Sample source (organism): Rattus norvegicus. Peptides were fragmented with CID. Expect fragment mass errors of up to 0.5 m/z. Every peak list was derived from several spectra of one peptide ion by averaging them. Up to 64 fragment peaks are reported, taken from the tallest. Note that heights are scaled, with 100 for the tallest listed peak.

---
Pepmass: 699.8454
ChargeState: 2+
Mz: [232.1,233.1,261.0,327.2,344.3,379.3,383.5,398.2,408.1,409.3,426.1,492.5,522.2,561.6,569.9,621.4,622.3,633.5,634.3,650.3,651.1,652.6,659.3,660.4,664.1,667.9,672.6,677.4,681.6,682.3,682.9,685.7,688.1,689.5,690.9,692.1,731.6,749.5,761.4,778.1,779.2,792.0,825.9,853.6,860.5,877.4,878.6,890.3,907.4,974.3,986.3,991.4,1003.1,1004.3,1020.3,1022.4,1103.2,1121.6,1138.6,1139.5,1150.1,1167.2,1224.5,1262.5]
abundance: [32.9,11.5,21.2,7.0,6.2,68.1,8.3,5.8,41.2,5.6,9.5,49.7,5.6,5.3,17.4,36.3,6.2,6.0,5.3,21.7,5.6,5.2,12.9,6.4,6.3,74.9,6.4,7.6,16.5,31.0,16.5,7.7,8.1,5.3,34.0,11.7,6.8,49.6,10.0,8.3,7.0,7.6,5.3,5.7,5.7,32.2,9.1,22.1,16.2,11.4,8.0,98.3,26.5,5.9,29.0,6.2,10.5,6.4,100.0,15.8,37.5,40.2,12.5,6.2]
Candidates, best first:
1. M(+15.99)LFNQQELFGR: very strong
PTMs: oxidation on M1
Molecular formula: C62H95N17O18S
Monoisotopic mass: 1397.6762 Da
Explained intensity: 61%
Backbone bonds with an ion: 9 of 10
Fragment assignments:
* 232.1 = y2
* 379.3 = y3
* 492.5 = y4
* 621.4 = y5
* 749.5 = y6
* 877.4 = y7
* 991.4 = y8
* 1138.6 = y9
* 569.9 = y9^2+
* 261.0 = b2
* 408.1 = b3
* 522.2 = b4
* 650.3 = b5
* 778.1 = b6
* 907.4 = b7
* 1020.3 = b8
* 1224.5 = b10
* 860.5 = y7-NH3
* 1121.6 = y9-NH3
* 761.4 = b6-NH3
* 890.3 = b7-NH3
* 690.9 = precursor-H2O^2+
* 409.3 = b3 isotope
* 878.6 = y7 isotope
* 1139.5 = y9 isotope